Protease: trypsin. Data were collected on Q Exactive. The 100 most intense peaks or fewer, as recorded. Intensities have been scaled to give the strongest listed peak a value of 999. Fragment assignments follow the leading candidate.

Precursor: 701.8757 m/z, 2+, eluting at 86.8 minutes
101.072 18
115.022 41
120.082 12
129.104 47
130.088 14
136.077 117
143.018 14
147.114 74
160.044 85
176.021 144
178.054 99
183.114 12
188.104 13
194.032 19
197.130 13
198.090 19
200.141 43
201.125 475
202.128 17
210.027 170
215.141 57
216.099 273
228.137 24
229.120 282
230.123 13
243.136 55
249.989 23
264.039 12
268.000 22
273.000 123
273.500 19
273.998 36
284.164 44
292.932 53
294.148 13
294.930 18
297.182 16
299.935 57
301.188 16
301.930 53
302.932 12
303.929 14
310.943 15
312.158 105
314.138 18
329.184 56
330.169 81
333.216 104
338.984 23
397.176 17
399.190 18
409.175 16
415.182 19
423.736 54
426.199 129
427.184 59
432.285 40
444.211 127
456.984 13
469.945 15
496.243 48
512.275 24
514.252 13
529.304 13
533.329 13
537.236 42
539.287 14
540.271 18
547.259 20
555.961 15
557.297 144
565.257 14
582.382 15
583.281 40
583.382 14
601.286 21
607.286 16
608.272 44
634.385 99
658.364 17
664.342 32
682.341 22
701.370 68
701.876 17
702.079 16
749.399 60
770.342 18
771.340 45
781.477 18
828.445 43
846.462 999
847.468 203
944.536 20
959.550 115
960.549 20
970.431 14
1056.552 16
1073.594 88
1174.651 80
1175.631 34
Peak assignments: 147.114 [y1] | 333.216 [y3] | 432.285 [y4] | 533.329 [y5] | 634.385 [y6] | 846.462 [y8] | 423.736 [y8^2] | 959.550 [y9] | 1073.594 [y10] | 1174.651 [y11] | 229.120 [b2] | 330.169 [b3] | 444.211 [b4] | 557.297 [b5] | 129.104 [y1-H2O] | 130.088 [y1-NH3] | 828.445 [y8-H2O] | 312.158 [b3-H2O] | 426.199 [b4-H2O] | 427.184 [b4-NH3] | 539.287 [b5-H2O] | 540.271 [b5-NH3] | 201.125 [a2] | 529.304 [a5] | 701.876 [parent^2] | 188.104 [internal TN-CO] | 197.130 [internal IT-H2O] | 198.090 [internal TN-H2O] | 200.141 [internal NL-CO] | 215.141 [internal IT] | 216.099 [internal TN] | 228.137 [internal NL] | 314.138 [internal PDT] | 329.184 [internal ITN] | 415.182 [internal PDTT] | 514.252 [internal PDTTV] | 601.286 [internal PDTTVS] | 202.128 [a2 M+1] | 230.123 [b2 M+1] | 847.468 [y8 M+1] | 960.549 [y9 M+1]
Sequences that fit:
  DITNLPDTTVSVK (0.99)
Molecular formula: C60H103N15O23
Precursor error: +1.2 ppm
Bond coverage: 9 of 12
Residues the ladder does not order: D1-I2, P6-D7, S11-V12